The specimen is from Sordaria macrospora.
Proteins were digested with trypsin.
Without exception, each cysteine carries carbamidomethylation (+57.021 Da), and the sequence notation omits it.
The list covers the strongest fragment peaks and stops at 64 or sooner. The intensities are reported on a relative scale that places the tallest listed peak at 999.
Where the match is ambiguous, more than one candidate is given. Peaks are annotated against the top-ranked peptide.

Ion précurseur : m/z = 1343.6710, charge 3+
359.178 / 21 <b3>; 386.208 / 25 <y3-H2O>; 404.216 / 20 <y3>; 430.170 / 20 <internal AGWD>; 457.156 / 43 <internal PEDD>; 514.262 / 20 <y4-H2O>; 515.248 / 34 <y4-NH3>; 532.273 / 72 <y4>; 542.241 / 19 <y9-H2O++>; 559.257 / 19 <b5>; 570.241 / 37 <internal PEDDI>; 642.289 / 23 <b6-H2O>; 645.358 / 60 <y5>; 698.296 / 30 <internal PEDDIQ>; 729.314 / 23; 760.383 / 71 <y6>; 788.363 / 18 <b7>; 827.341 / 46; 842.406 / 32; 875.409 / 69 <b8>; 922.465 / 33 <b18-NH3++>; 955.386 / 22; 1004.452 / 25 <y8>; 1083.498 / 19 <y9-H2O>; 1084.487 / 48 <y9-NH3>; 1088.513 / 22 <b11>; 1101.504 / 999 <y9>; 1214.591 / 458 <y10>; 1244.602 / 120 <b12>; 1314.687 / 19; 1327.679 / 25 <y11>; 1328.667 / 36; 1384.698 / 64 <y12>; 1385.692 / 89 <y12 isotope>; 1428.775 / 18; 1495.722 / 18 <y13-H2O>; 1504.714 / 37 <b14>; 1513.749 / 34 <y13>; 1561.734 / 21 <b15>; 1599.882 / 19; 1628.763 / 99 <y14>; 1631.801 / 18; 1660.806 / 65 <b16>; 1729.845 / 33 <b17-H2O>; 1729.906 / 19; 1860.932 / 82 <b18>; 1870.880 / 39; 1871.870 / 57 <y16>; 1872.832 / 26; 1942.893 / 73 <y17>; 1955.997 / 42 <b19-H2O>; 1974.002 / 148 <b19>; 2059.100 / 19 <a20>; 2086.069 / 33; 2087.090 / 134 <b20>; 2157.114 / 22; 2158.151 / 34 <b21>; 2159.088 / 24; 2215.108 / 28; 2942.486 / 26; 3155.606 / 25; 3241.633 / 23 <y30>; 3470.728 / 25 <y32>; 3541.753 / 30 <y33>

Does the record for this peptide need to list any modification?
No modifications to list.

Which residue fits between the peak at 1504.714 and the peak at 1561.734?
Peak-to-peak difference 57.020; matches glycine (G), residue mass 57.021.

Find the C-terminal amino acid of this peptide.
Residue: lysine (K).

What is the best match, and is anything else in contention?
VMQEATQSGGVRPYGVSLLIAGWDEGILPEDDIQEQK
Posterior probability: 99%